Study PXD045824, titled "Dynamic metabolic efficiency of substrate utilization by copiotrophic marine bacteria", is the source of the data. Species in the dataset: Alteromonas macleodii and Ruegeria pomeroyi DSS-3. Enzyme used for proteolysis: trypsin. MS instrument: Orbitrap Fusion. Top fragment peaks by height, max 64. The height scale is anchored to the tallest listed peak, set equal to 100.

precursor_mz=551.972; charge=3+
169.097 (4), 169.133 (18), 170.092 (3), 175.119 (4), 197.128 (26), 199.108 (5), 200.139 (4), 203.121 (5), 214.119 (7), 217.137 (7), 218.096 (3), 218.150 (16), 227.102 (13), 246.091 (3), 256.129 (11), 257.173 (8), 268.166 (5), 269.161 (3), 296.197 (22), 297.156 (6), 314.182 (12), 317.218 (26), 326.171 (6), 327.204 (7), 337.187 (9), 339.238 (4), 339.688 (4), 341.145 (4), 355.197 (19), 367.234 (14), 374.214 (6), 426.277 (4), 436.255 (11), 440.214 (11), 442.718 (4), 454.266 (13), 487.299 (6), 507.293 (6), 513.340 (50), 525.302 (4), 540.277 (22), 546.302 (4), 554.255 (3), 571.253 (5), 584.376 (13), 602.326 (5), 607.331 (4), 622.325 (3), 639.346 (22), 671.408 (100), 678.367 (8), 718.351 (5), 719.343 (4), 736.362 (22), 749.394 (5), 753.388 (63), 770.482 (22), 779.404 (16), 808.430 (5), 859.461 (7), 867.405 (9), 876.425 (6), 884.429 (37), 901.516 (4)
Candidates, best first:
1. KANPEVNMVSAPVVAK (99%)
Modified residues: none | Chemical formula: C72H124N20O22S | Calculated monoisotopic mass: 1652.8920 Da | Cleavages seen: 11 of 15 | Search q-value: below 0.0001 | Protein match: D-3-phosphoglycerate dehydrogenase (serA, Q5LN57) | Position in protein: 379-394 | Species: Ruegeria pomeroyi | Measured neutral mass: 1652.894 Da | Order taken from the database: K1-A2, P4-E5, P12-V13, A15-K16
Assignments: y7 671.408; b7 753.388; y5 513.340; b8 884.429; y3 317.218; int(PV) 197.128; y8 770.482; int(PVV) 296.197; b6 639.346; b5 540.277; b7-NH3 736.362; int(VSAP) 355.197; int(PV-CO) 169.133; y2 218.150; int(APVV) 367.234; int(PE) 227.102; y6 584.376; b3 314.182; int(NPEV) 440.214; int(SAP) 256.129; b8-NH3 867.405; y5^2 257.173; int(VN) 214.119; y7-H2O^2 327.204; int(PEV) 326.171; b3-NH3 297.156; int(PE-CO) 199.108; int(APV) 268.166; int(PEVNM) 571.253; b8^2 442.718; int(AP) 169.097; y9 901.516; b2 200.139; int(NPE) 341.145; int(NM-CO) 218.096; int(NM) 246.091; b6-NH3 622.325